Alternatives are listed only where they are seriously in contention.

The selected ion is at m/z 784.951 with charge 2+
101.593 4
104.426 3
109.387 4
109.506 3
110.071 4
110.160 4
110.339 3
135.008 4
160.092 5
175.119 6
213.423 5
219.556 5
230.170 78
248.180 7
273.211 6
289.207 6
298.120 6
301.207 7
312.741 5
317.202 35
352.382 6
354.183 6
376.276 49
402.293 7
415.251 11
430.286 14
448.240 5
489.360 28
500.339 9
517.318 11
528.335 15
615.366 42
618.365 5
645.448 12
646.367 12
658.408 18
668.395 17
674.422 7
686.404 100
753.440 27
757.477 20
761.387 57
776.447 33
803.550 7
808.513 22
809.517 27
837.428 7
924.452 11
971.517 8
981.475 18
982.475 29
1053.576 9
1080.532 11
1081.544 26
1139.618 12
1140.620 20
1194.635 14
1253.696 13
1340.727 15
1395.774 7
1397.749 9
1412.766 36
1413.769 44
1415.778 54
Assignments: y1 +K(+229.16) at 376.276, y2 +L at 489.360, y4 +GV at 645.448, y5 +Y at 808.513, y8 +SED at 1139.618, b1 +(+229.16)-S at 317.202, b2 +L at 430.286, b3 +S at 517.318, b4 +E at 646.367, b5 +D at 761.387, b6 +Y at 924.452, b7 +G at 981.475, b8 +V at 1080.532, a1 at 289.207, a2 at 402.293, a4 at 618.365, tag ion at 230.170
Proposed sequence: (+229.16)-SLSEDYGVLK(+229.16)
Assignment confidence: 99%
Modifications: a TMT 6/10/11-plex tag on the N-terminus and a TMT 6/10/11-plex tag on K10
Formula: C65[13C]8H119N13[15N]2O22
Theoretical neutral mass: 1567.8863 Da
Bonds covered: 9 of 9
Order not fixed by the main ion series: none

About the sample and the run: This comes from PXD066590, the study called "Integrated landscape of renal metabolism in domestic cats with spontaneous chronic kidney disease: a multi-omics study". The sample derives from Felis catus. Conditions of this sample: material: kidney medulla. Protease for the digest: trypsin. Instrument: Orbitrap Fusion Lumos.